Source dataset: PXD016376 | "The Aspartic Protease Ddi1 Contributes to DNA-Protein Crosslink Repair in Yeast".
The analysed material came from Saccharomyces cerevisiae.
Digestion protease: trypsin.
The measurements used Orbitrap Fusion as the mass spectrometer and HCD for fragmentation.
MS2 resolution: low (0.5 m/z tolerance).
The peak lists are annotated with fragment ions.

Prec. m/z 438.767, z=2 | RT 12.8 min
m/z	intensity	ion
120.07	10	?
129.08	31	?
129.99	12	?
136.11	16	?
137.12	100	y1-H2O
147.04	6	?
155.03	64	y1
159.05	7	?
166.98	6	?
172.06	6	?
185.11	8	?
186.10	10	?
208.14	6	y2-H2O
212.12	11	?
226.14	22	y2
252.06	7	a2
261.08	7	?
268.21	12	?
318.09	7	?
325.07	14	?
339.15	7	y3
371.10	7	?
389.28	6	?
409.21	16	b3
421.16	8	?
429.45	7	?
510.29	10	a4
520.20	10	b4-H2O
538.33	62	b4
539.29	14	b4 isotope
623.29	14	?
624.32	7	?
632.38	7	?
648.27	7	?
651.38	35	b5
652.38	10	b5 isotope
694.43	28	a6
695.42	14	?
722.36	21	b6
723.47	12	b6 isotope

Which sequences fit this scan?
R(+10.01)LEELAK(+8.01) (0.99)

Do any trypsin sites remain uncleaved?
Missed sites: 0.